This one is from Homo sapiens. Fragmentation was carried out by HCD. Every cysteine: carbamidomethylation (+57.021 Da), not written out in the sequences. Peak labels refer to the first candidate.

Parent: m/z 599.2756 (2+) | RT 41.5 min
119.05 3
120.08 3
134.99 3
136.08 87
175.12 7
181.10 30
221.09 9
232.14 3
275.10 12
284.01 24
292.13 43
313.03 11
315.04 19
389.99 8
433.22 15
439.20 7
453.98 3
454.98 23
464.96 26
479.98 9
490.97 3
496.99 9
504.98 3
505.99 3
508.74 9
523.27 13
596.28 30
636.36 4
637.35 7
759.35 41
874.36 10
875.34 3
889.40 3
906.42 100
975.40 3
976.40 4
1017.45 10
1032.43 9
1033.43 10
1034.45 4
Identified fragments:
y1 +R: 175.12
y4 +GSN: 433.22
y5 +Y: 596.28
y6 +Y: 759.35
y7 +F: 906.42
b2 +YQ: 292.13
b3 +F: 439.20
y7-NH3: 889.40
y8-NH3: 1017.45
y8-H2O²⁺: 508.74
b2-NH3: 275.10
int YG: 221.09
imm. F: 120.08
imm. Y: 136.08
Hits:
1. YQFYYGSNR (99%)
Modifications: none; Theoretical neutral mass: 1196.5251 Da; Matched intensity: 61%; Bond coverage: 5 of 8; Source protein: Protein APCDD1 (APCDD1, Q8J025); Protein positions: 106-114